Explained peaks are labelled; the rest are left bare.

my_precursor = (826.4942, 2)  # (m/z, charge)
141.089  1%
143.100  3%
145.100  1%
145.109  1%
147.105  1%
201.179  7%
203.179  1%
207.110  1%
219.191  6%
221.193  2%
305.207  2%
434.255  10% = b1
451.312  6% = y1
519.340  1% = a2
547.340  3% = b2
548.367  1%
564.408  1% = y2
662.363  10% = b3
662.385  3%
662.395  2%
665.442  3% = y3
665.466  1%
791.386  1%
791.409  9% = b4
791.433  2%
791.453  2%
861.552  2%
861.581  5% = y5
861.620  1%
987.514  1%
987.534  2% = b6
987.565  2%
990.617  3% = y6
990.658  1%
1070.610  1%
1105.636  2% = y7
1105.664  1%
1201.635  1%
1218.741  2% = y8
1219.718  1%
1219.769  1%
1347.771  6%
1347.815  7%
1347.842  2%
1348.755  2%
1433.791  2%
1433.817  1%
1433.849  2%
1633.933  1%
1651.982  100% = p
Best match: [iTRAQ8plex]-ELDEPVTLK[iTRAQ8plex]
Confidence in the match: 0.99
PTMs: an iTRAQ 8-plex tag on the N-terminus and an iTRAQ 8-plex tag on K9 | Formula: C60[13C]14H126N16[15N]2O23 | Precursor mass error: +5.1 ppm | Matched intensity: 68% | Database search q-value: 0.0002 | Observed mass: 1650.974 Da | Residues the ladder does not order: P5-V6

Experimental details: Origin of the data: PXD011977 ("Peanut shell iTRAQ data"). Biological source: Arachis hypogaea. The sample: run type: fraction series; material: shell; extract: high-pH reversed-phase peptide fraction; itraq channels: mixed treatment conditions. Proteolytic enzyme: trypsin. Recorded on TripleTOF 5600.